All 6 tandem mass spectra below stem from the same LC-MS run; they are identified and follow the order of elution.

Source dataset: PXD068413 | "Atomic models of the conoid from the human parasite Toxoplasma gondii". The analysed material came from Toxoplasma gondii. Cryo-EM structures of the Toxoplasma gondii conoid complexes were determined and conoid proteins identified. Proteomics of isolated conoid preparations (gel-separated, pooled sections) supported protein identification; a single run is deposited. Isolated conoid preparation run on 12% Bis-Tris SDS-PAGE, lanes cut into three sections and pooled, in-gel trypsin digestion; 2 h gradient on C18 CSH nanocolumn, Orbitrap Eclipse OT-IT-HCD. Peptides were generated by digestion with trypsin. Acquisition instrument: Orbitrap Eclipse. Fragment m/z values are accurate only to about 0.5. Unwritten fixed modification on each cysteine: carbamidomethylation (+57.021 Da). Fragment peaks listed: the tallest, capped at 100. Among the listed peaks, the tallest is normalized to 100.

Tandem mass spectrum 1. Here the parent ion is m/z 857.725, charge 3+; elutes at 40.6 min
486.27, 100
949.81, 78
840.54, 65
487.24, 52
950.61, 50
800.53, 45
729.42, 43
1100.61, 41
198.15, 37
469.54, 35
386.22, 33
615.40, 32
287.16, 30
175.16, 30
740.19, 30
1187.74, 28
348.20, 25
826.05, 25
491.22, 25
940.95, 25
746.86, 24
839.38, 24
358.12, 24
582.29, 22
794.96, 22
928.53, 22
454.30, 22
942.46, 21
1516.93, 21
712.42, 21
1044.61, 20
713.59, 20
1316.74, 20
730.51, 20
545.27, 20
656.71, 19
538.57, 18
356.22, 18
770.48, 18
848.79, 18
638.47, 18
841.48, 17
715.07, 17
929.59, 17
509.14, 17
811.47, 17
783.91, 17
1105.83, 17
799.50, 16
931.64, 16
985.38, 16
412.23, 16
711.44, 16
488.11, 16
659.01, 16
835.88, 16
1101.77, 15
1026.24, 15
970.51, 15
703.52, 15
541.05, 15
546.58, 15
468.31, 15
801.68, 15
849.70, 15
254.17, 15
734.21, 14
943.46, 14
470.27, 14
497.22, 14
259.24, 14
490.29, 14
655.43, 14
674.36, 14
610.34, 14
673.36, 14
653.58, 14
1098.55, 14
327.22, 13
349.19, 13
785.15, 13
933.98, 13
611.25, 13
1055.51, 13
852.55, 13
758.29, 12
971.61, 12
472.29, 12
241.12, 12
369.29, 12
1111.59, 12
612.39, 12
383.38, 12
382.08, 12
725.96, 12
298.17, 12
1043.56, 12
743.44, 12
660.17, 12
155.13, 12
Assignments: 175.16 [y1 +R] | 486.27 [y4 +PVD] | 615.40 [y5 +E] | 729.42 [y6 +N] | 800.53 [y7 +A] | 928.53 [y8 +Q] | 1043.56 [y9 +D] | 1100.61 [y10 +G] | 1316.74 [y12 +ES] | 659.01 [y12(2+)] | 949.81 [y18(2+)] | 287.16 [b4] | 386.22 [b5 +V] | 673.36 [b8 +ESA] | 770.48 [b9 +P] | 1055.51 [b12 +GVE] | 468.31 [y4-H2O] | 711.44 [y6-H2O] | 712.42 [y6-NH3] | 198.15 [b3-H2O] | 259.24 [a4] | 799.50 [a10] | 730.51 [y6 iso1] | 801.68 [y7 iso1] | 1101.77 [y10 iso1]
Candidates, best first:
* GSAAVESAPGVEAQESGDQANEPVDR via the M+1 peak (confidence 98%)
Protein match: Transmembrane protein (TGME49_295630, A0A125YYL4)
Position in protein: 112-137
Residues whose order the peaks leave open: G1-A4, E6-A8, G10-E12, A13-Q14, E15-S16, P23-D25

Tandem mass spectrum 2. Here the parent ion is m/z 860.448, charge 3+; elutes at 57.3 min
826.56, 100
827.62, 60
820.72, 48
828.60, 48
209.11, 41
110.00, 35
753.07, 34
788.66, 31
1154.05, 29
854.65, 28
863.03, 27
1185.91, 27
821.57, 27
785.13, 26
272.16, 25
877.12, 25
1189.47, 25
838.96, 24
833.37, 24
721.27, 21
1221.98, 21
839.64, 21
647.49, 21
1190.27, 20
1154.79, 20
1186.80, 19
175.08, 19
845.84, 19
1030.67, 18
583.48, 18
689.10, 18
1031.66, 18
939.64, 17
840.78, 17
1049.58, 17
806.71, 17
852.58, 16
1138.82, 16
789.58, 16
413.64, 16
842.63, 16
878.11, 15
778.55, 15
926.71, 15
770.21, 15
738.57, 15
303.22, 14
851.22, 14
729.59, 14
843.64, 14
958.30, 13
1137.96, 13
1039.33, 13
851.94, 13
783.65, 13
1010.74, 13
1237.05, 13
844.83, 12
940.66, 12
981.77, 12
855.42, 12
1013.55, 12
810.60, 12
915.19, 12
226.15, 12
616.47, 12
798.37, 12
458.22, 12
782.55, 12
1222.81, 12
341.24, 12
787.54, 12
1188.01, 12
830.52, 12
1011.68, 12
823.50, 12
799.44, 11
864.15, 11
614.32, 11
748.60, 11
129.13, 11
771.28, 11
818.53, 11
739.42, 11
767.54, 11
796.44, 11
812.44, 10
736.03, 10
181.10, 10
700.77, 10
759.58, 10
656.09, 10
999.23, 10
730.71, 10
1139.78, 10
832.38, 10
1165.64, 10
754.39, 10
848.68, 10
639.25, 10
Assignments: 175.08 [y1 +R] | 303.22 [y2 +Q] | 616.47 [y5 +ALE] | 729.59 [y6 +I] | 826.56 [y7 +P] | 939.64 [y8 +I] | 1010.74 [y9 +A] | 863.03 [y15(2+)] | 753.07 [y19(3+)] | 1185.91 [y20(2+) +N] | 209.11 [b2 +HA] | 1165.64 [b10] | 647.49 [b11(2+) +Q] | 820.72 [b14(2+) +M[+15.9949]QA] | 877.12 [b15(2+) +I] | 181.10 [a2] | 1138.82 [y10 or b20(2+)] | 110.00 [imm H] | 827.62 [y7 iso1] | 940.66 [y8 iso1]
Candidates, best first:
* HANYDRPTPIQM[+15.9949]QAIPIALEQR via the M+1 peak (confidence 99%)
Protein match: RNA helicase (TGME49_298020, S8GUE5)
Position in protein: 754-775
Residues whose order the peaks leave open: H1-A2, Y4-P7, T8-I10, M12-Q13, A18-E20

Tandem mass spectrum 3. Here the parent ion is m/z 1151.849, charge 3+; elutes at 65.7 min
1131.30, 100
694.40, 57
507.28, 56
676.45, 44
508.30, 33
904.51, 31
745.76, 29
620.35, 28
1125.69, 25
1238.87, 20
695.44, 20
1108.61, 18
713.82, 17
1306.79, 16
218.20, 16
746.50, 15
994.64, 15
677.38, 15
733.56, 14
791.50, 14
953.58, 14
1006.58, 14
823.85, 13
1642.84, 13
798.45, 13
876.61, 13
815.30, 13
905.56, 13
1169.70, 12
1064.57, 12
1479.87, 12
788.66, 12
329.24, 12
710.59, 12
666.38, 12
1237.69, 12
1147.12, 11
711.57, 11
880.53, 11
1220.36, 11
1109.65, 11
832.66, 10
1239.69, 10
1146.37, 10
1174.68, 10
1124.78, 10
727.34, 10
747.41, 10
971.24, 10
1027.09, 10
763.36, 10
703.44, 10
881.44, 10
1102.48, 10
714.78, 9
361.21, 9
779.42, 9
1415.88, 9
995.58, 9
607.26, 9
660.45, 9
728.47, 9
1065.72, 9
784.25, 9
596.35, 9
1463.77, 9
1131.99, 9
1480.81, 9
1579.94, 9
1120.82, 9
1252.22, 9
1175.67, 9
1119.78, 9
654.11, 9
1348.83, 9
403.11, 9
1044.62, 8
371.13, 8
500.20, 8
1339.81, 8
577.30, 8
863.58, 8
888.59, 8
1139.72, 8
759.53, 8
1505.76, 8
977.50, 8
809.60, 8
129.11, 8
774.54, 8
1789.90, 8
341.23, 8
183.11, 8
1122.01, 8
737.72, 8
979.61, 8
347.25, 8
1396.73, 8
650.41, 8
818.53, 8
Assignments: 218.20 [y2 +AK] | 347.25 [y3 +E] | 507.28 [y4 +C] | 620.35 [y5 +I] | 733.56 [y6 +L] | 880.53 [y7 +M[+15.9949]] | 994.64 [y8 +N] | 1108.61 [y9 +N] | 1237.69 [y10 +E] | 1479.87 [y12 +NQ] | 1642.84 [y13 +Y] | 1789.90 [y14 +F] | 1131.30 [y19(2+)] | 371.13 [b4] | 694.40 [b7 +HSV] | 791.50 [b8 +P] | 904.51 [b9 +I] | 1064.57 [b10 +C] | 1306.79 [b12 +QN] | 654.11 [b12(2+)] | 746.50 [b14(2+) +NA] | 832.66 [b16(2+) +TA] | 1044.62 [b19(2+) +FYN] | 129.11 [y1-H2O] | 329.24 [y3-H2O] | 977.50 [y8-NH3] | 577.30 [b6-H2O] | 676.45 [b7-H2O] | 1174.68 [b11-H2O] | 666.38 [a7] | 1463.77 [a14] | 677.38 [b7-H2O iso1] | 695.44 [b7 iso1] | 905.56 [b9 iso1] | 995.58 [y8 iso1] | 1065.72 [b10 iso1] | 1109.65 [y9 iso1] | 1175.67 [b11-H2O iso1] | 1480.81 [y12 iso1]
Candidates, best first:
* SPEGHSVPICQNNATAFYNQENNM[+15.9949]LICEAK via the M+1 peak (confidence 98%)
Protein match: PH domain-containing protein (TGME49_202120, S8GEJ5)
Position in protein: 749-778
Residues whose order the peaks leave open: S1-G4, H5-V7, N13-A14, T15-A16, A29-K30

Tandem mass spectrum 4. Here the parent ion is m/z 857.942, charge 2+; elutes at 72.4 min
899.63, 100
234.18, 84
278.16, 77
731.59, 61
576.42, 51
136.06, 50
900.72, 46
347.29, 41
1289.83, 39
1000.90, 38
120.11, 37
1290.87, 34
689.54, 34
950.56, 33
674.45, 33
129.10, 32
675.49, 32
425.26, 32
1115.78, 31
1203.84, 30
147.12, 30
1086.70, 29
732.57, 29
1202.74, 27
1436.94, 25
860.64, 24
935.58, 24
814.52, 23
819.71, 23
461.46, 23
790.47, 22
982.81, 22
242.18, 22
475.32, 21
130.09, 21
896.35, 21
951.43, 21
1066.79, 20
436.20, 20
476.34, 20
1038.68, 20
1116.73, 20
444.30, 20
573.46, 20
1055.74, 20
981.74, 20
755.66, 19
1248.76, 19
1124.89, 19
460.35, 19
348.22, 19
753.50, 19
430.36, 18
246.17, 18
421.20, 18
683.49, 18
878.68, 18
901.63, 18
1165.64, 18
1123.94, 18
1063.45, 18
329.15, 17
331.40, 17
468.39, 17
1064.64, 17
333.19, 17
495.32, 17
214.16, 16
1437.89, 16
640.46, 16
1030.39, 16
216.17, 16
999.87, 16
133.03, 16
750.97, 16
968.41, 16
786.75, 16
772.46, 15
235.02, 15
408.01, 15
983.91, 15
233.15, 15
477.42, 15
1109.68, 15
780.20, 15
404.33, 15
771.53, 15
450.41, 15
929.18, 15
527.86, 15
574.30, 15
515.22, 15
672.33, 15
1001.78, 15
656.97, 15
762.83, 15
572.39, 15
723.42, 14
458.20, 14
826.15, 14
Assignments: 147.12 [y1 +K] | 331.40 [y3 +AL] | 475.32 [y5 +GS] | 576.42 [y6 +T] | 689.54 [y7 +I] | 899.63 [y9 +PI] | 450.41 [y9(2+)] | 1115.78 [y11 +DT] | 1202.74 [y12 +S] | 1289.83 [y13 +S] | 1436.94 [y14 +F] | 278.16 [b2 +YN] | 425.26 [b3 +F] | 129.10 [y1-H2O] | 495.32 [b4-NH3] | 120.11 [imm F] | 900.72 [y9 iso1] | 1116.73 [y11 iso1] | 1290.87 [y13 iso1] | 1437.89 [y14 iso1]
Candidates, best first:
* YNFSSDTPIITGSALK via the M+1 peak (confidence 99%)
Protein match: Elongation factor Tu, apicoplast (tufA, Q9TMM9)
Position in protein: 161-176
Residues whose order the peaks leave open: Y1-N2, D6-T7, P8-I9, G12-S13, A14-L15

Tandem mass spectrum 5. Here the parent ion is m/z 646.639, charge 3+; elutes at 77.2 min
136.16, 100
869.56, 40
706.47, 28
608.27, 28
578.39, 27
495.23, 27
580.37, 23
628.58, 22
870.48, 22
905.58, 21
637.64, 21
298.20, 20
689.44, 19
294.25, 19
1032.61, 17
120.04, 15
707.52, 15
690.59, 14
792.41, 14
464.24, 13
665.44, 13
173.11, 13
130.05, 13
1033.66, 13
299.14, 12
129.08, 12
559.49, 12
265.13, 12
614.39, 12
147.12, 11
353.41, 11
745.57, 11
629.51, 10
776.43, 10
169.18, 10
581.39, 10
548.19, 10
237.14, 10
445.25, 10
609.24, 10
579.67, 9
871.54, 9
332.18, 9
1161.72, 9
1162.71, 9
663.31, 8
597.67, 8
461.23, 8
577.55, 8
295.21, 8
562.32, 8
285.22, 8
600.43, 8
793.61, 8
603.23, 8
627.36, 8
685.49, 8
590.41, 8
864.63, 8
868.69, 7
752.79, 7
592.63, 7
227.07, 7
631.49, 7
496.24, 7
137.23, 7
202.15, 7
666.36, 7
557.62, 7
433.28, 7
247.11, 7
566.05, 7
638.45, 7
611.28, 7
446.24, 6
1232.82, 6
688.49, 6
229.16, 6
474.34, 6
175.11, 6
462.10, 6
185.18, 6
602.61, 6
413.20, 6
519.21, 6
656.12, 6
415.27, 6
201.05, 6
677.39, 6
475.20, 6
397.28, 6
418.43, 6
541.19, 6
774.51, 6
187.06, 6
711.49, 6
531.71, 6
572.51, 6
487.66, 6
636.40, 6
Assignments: 147.12 [y1 +K] | 294.25 [y2 +F] | 464.24 [y4 +GI] | 578.39 [y5 +N] | 706.47 [y6 +Q] | 869.56 [y7 +Y] | 1032.61 [y8 +Y] | 1161.72 [y9 +E] | 665.44 [y11(2+) +PA] | 265.13 [b2 +YT] | 495.23 [b4 +DD] | 608.27 [b5 +I] | 776.43 [b7 +PA] | 905.58 [b8 +E] | 689.44 [y6-NH3] | 237.14 [a2] | 580.37 [a5] | 677.39 [a6] | 120.04 [imm F] | 136.16 [imm Y] | 496.24 [b4 iso1] | 609.24 [b5 iso1] | 707.52 [y6 iso1] | 870.48 [y7 iso1] | 1033.66 [y8 iso1]
Candidates, best first:
* YTDDIPAEYYQNGIFK via the M+1 peak (confidence 99%)
Protein match: Uncharacterized protein (TGME49_257160, A0A125YFT2)
Position in protein: 85-100
Residues whose order the peaks leave open: Y1-T2, P6-A7, G13-I14

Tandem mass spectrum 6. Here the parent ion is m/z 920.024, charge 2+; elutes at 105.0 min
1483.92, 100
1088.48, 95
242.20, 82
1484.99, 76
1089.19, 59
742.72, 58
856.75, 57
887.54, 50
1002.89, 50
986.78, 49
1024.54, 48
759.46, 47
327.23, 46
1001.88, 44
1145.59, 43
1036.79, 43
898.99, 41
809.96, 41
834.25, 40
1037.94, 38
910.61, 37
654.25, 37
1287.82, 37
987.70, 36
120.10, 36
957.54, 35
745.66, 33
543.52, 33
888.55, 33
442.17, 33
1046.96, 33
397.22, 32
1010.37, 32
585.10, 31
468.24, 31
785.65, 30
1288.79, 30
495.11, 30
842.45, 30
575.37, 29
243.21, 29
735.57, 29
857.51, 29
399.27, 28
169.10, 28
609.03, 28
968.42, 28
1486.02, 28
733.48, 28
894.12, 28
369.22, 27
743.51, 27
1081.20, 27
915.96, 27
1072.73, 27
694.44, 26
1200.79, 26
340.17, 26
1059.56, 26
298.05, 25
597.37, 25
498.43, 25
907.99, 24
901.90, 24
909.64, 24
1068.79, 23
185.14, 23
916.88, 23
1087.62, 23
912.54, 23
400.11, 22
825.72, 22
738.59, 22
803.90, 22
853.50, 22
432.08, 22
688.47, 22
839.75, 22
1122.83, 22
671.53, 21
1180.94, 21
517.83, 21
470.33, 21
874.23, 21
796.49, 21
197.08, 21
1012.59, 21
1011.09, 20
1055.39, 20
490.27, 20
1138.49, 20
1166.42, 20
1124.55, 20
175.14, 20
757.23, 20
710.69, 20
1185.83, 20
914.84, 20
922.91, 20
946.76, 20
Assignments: 175.14 [y1 +R] | 575.37 [y5] | 688.47 [y6 +I] | 759.46 [y7 +A] | 887.54 [y8 +Q] | 986.78 [y9 +V] | 543.52 [y10(2+) +V] | 1200.79 [y11 +D] | 1287.82 [y12 +S] | 1483.92 [y14 +PV] | 742.72 [y14(2+)] | 185.14 [b2 +AL] | 242.20 [b3 +G] | 470.33 [y4-H2O] | 735.57 [b8-H2O] | 910.61 [parent-H2O(2+)] | 888.55 [y8 iso1] | 987.70 [y9 iso1] | 1288.79 [y12 iso1] | 1484.99 [y14 iso1]
Candidates, best first:
* ALGLPVSDVVQAISIAER via the M+1 peak (confidence 99%)
Protein match: Myb family DNA-binding domain-containing protein (TGME49_321450, S8FBK3)
Position in protein: 1943-1960
Residues whose order the peaks leave open: A1-L2, P5-V6, S14-E17